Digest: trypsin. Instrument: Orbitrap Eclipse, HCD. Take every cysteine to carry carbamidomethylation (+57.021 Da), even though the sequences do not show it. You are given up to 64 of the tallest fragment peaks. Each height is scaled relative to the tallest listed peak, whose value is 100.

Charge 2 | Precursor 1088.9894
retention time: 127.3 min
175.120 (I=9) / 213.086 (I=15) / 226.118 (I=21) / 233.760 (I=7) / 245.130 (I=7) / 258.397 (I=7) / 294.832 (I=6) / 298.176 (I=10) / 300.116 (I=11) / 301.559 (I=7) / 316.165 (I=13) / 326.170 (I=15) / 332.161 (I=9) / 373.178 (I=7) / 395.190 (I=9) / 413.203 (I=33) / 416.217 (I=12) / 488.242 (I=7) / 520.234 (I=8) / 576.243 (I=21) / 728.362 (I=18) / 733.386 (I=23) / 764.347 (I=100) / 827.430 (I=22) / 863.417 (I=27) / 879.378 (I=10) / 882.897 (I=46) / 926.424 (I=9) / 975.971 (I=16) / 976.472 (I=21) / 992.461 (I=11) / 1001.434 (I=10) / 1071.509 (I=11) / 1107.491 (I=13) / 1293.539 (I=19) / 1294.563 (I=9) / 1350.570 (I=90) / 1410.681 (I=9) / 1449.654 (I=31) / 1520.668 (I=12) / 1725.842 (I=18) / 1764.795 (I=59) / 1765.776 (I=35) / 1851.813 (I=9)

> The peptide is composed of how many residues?
Residue count: 20.

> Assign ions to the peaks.
* 175.120 = y1
* 520.234 = y4
* 764.347 = y6
* 879.378 = y7
* 992.461 = y8
* 1107.491 = y9
* 1293.539 = y11
* 1350.570 = y12
* 1449.654 = y13
* 1520.668 = y14
* 1764.795 = y16
* 882.897 = y16++
* 1851.813 = y17
* 926.424 = y17++
* 213.086 = b2
* 326.170 = b3
* 413.203 = b4
* 728.362 = b7
* 827.430 = b8
* 395.190 = b4-H2O
* 298.176 = a3
* 245.130 = internal-PF
* 316.165 = internal-PFA
* 332.161 = internal-SPF

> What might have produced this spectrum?
DPLSPFAVGGEDLDPFGCQR (0.90)